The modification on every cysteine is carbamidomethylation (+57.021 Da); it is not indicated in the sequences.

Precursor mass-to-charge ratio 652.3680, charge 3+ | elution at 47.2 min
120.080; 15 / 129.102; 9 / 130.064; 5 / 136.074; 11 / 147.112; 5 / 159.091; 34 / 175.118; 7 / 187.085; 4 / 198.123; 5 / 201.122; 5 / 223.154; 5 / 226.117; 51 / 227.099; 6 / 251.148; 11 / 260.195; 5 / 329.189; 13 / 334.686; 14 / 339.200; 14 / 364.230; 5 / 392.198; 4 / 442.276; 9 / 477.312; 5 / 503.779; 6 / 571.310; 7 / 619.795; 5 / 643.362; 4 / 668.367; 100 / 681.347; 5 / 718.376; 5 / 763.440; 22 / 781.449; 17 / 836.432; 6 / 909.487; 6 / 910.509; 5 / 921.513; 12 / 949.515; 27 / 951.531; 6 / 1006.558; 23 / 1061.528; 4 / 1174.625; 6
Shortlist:
1. HILIATGGWPQIPEIPGR | 99%
Chemical formula: C91H143N25O23; Calculated mass: 1954.0789 Da; Precursor error: +1.7 ppm; Share of listed intensity explained: 76%; Bonds covered: 11 of 17; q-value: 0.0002; Observed mass: 1954.082 Da; Order not shown by the fragments: H1-I2, A5-G8, P10-Q11, P16-G17
Interpreted peaks:
120.080; 15 <?> / 129.102; 9 <?> / 130.064; 5 <?> / 136.074; 11 <?> / 147.112; 5 <?> / 159.091; 34 <imm W> / 175.118; 7 <y1> / 187.085; 4 <?> / 198.123; 5 <int PQ-CO> / 201.122; 5 <?> / 223.154; 5 <a2> / 226.117; 51 <int PQ> / 227.099; 6 <int PE> / 251.148; 11 <b2> / 260.195; 5 <?> / 329.189; 13 <y3> / 334.686; 14 <y6++> / 339.200; 14 <int PQI> / 364.230; 5 <b3> / 392.198; 4 <?> / 442.276; 9 <y4> / 477.312; 5 <b4> / 503.779; 6 <y9++> / 571.310; 7 <y5> / 619.795; 5 <?> / 643.362; 4 <?> / 668.367; 100 <y6> / 681.347; 5 <?> / 718.376; 5 <?> / 763.440; 22 <b8> / 781.449; 17 <y7> / 836.432; 6 <?> / 909.487; 6 <?> / 910.509; 5 <?> / 921.513; 12 <?> / 949.515; 27 <b9> / 951.531; 6 <?> / 1006.558; 23 <y9> / 1061.528; 4 <?> / 1174.625; 6 <b11>

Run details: The digesting enzyme was trypsin. Instrument: Orbitrap Exploris 480 (fragmentation by HCD).